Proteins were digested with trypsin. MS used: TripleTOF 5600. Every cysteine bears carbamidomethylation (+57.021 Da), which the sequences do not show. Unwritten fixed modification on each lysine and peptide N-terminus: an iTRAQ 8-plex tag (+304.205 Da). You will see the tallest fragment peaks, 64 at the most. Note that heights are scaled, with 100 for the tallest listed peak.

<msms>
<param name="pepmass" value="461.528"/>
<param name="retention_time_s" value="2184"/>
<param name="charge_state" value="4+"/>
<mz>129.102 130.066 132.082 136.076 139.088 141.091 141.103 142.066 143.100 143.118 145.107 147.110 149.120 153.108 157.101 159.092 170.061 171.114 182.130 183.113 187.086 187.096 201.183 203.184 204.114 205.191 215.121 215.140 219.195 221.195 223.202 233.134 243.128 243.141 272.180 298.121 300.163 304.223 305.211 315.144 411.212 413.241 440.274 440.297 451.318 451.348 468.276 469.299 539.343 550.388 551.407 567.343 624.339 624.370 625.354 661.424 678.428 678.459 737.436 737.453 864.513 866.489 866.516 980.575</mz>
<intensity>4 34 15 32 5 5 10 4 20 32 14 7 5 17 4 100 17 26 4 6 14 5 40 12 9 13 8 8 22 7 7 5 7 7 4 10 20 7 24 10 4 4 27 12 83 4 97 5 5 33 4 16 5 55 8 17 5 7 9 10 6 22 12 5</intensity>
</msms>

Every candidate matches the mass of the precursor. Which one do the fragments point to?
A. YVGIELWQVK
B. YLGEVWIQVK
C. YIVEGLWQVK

Chosen: A (YVGIELWQVK).

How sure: near certain, 99%
Peak labels: Imm-Y at 136.076; int(GI-CO) at 143.118; Imm-W at 159.092; int(GI) at 171.114; intact tag at 305.211; int(WQ) at 315.144; int(GIEL) at 413.241; a1 at 440.274; y1 at 451.318; b1 at 468.276; a2 at 539.343; y2 at 550.388; b2 at 567.343; b3 at 624.370; y3-NH3 at 661.424; b4 at 737.453; y4 at 864.513; b5 at 866.489